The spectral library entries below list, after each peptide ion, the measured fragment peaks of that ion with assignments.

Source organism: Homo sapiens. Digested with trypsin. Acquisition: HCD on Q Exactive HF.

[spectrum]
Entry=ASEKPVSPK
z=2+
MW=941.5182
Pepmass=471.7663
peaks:
mass=101.071;height=50|mass=102.055;height=133 = imm E|mass=110.072;height=171|mass=112.087;height=55|mass=115.087;height=62|mass=119.081;height=59|mass=129.066;height=68|mass=129.102;height=777 = y1-H2O|mass=129.113;height=33|mass=130.087;height=146 = y1-NH3|
mass=131.081;height=51 = a2|mass=136.076;height=308|mass=141.065;height=43 = b2-H2O|mass=147.113;height=316 = y1|mass=158.092;height=96|mass=159.076;height=77 = b2|mass=175.119;height=418|mass=183.113;height=99|mass=185.092;height=48|mass=186.124;height=42|
mass=194.625;height=334|mass=197.128;height=96|mass=201.123;height=150|mass=204.134;height=36|mass=211.108;height=85|mass=213.087;height=78|mass=215.139;height=52|mass=216.839;height=135|mass=230.113;height=39|mass=240.134;height=116|
mass=244.165;height=204 = y2|mass=246.155;height=42|mass=246.181;height=109|mass=258.145;height=65|mass=260.197;height=94|mass=261.154;height=34|mass=262.140;height=33|mass=265.118;height=75|mass=272.174;height=79|mass=276.154;height=49|
mass=288.154;height=39|mass=292.151;height=60|mass=297.158;height=37|mass=300.664;height=999|mass=307.146;height=79|mass=310.176;height=40|mass=331.198;height=38 = y3|mass=358.176;height=64|mass=359.193;height=35|mass=388.241;height=47|
mass=407.711;height=72|mass=422.168;height=41|mass=427.251;height=75|mass=436.243;height=43 = y8 2+|mass=454.245;height=56|mass=463.224;height=87|mass=527.321;height=138 = y5|mass=582.307;height=73|mass=583.293;height=77|mass=649.267;height=67|
mass=655.416;height=35 = y6|mass=696.263;height=34|mass=778.306;height=45|mass=783.393;height=33
Probability correct: 99%

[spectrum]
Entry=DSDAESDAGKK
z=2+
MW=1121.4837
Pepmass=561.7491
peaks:
mass=129.103;height=746 = y1-H2O|mass=130.050;height=238|mass=147.113;height=331 = y1|mass=157.061;height=132|mass=159.076;height=161 = int. DA-CO|mass=175.071;height=956 = a2|mass=175.119;height=547|mass=185.056;height=458 = b2-H2O|mass=186.124;height=336 = int. GK|mass=187.072;height=176 = int. DA|
mass=201.086;height=172 = int. AE|mass=203.066;height=771 = b2|mass=204.134;height=196|mass=216.098;height=234|mass=216.264;height=491|mass=216.291;height=760|mass=228.097;height=165|mass=246.155;height=201|mass=276.152;height=105|mass=286.142;height=110|
mass=300.082;height=849 = b3-H2O|mass=303.260;height=246|mass=304.162;height=458|mass=316.109;height=118|mass=318.092;height=848 = b3|mass=332.230;height=191 = y3|mass=389.130;height=250 = b4|mass=403.210;height=205 = y8 2+|mass=403.267;height=434 = y4|mass=460.718;height=253 = y9 2+|
mass=501.975;height=114|mass=502.166;height=125|mass=504.238;height=285 = y10 2+|mass=504.733;height=127|mass=518.294;height=296 = y5|mass=543.277;height=175|mass=544.240;height=246|mass=605.324;height=999 = y6|mass=632.418;height=117|mass=676.474;height=119|
mass=716.360;height=172 = y7-H2O|mass=734.365;height=807 = y7|mass=736.127;height=127|mass=805.406;height=891 = y8|mass=898.941;height=147|mass=920.429;height=612 = y9
Probability correct: 98%

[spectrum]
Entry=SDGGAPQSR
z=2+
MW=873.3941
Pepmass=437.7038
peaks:
mass=101.071;height=48 = imm Q|mass=102.055;height=185|mass=104.053;height=61|mass=110.071;height=140|mass=112.087;height=77 = imm R-NH3|mass=115.051;height=111 = int. GG|mass=115.087;height=40|mass=129.066;height=38 = int. GA|mass=129.102;height=534|mass=130.086;height=98|
mass=131.081;height=81|mass=136.075;height=78|mass=141.066;height=48|mass=147.113;height=175|mass=155.081;height=89|mass=157.061;height=321|mass=158.093;height=66 = y1-NH3|mass=173.092;height=304|mass=175.072;height=230 = a2|mass=175.119;height=651 = y1|
mass=186.087;height=60 = int. GGA|mass=201.087;height=156|mass=203.066;height=288 = b2|mass=204.134;height=48|mass=226.119;height=97 = int. PQ|mass=230.077;height=84 = int. DGG|mass=230.162;height=118|mass=235.144;height=61|mass=240.134;height=52|mass=241.082;height=46|
mass=244.135;height=249 = y4 2+|mass=258.146;height=61|mass=260.088;height=54 = b3|mass=271.104;height=77|mass=271.655;height=46|mass=299.099;height=130 = b4-H2O|mass=303.177;height=45|mass=303.258;height=52|mass=317.108;height=50 = b4|mass=319.171;height=71|
mass=321.155;height=72|mass=325.113;height=57|mass=338.177;height=88|mass=342.140;height=41|mass=370.137;height=49 = b5-H2O|mass=390.207;height=58 = y3|mass=393.693;height=59|mass=402.694;height=51|mass=418.229;height=43|mass=420.220;height=53|
mass=429.213;height=47|mass=431.271;height=63|mass=470.237;height=98 = y4-NH3|mass=487.262;height=999 = y4|mass=503.283;height=39|mass=530.271;height=40|mass=558.297;height=116 = y5|mass=560.315;height=55|mass=615.321;height=150 = y6|mass=644.300;height=61|
mass=647.311;height=81|mass=672.343;height=643 = y7|mass=675.341;height=239|mass=787.364;height=50 = y8
Probability correct: 99%